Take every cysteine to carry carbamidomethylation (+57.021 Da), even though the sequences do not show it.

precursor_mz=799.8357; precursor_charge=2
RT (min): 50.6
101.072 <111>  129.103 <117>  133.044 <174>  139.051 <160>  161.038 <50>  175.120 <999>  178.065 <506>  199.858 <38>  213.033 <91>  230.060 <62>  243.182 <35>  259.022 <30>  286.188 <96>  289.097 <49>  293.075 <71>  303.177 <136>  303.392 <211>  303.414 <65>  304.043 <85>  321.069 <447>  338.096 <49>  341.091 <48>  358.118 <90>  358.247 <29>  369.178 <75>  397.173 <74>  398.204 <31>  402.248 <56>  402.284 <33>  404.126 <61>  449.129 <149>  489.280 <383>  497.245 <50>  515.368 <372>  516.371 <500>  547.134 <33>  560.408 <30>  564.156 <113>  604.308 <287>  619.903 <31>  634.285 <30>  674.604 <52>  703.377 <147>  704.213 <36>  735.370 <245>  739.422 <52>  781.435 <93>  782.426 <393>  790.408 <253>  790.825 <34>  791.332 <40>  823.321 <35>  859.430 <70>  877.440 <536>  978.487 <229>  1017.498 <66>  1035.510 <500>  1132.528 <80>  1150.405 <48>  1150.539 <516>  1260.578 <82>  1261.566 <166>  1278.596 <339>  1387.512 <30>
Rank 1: CCQDGTSSVDSVQR (prob. 99%)
Modifications: only the fixed ones | Theoretical neutral mass: 1597.6461 Da | Precursor mass error: +6.7 ppm | Matched intensity: 61% | Cleavages seen: 12 of 13 | Taxon: Drosophila melanogaster | Residues whose order the peaks leave open: none
Explained peaks: 101.072: imm(Q), 133.044: a1+, 175.120: y1+, 289.097: internal CQ, 293.075: a2+, 303.177: y2+, 321.069: b2+, 402.248: y3+, 404.126: internal CQD, 449.129: b3+, 489.280: y4+, 547.134: b4-NH3+, 564.156: b4+, 604.308: y5+, 703.377: y6+, 704.213: b6-H2O+, 790.408: y7+, 790.825: prec-H2O++, 791.332: prec-H2O++ isotope, 859.430: y8-H2O+, 877.440: y8+, 978.487: y9+, 1017.498: y10-H2O+, 1035.510: y10+, 1132.528: y11-H2O+, 1150.539: y11+, 1260.578: y12-H2O+, 1261.566: y12-NH3+, 1278.596: y12+

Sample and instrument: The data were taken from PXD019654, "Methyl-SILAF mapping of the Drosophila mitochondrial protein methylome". The material is from Drosophila melanogaster. The protease here was trypsin. The spectra were recorded with HCD fragmentation.